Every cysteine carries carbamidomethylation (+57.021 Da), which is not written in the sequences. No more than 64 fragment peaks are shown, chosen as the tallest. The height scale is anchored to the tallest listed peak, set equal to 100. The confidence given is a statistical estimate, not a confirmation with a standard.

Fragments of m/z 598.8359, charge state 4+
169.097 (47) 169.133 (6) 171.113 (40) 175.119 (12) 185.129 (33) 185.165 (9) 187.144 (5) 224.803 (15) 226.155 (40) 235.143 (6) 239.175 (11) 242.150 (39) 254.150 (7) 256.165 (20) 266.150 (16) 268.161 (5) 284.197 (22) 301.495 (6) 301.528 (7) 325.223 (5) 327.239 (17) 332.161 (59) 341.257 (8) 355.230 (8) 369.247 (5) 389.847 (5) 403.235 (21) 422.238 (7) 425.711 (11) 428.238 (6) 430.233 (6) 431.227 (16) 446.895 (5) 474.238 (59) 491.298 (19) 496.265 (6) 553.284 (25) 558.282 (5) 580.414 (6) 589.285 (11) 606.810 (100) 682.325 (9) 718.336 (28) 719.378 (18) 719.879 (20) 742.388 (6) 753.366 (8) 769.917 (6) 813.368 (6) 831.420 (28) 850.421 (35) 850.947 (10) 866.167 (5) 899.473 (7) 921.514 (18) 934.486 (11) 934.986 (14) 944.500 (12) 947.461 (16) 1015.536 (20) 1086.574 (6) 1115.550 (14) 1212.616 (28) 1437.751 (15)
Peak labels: {"175.12": "y1 +R", "496.27": "y4 +PSH", "553.28": "y5 +G", "682.33": "y6 +E", "753.37": "y7 +A", "850.42": "y8 +P", "425.71": "y8(2+)", "947.46": "y9 +P", "474.24": "y9(2+)", "1115.55": "y11 +PA", "558.28": "y11(2+)", "1212.62": "y12 +P", "606.81": "y12(2+)", "1437.75": "y14 +PK", "719.38": "y14(2+)", "934.49": "y18(2+)", "171.11": "b2 +AV", "284.20": "b3 +L", "355.23": "b4 +A", "327.24": "a4", "169.10": "int. PA", "185.13": "int. LA", "226.16": "int. PK", "242.15": "int. LAG", "266.15": "int. PPA", "325.22": "int. VPK", "332.16": "int. PAY", "431.23": "int. PAYV", "491.30": "int. PKPPA", "719.88": "y14(2+) iso1", "934.99": "y18(2+) iso1"}
Likeliest peptide: AVLAGIPAYVPKPPAPPAEGPSHR
Estimated confidence: 0.99
Formula: C111H174N30O29 | Explained intensity: 70% | Bond coverage: 14 of 23 | Order taken from the database: A1-V2, G5-I6, P7-V10, P11-K12, P14-A15, P21-H23

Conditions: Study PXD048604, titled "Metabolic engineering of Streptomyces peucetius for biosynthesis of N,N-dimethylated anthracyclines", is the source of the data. This sample is of Streptomyces peucetius subsp. caesius origin. Proteins were digested with trypsin. The instrument in this experiment was Q Exactive HF; ions were fragmented by HCD.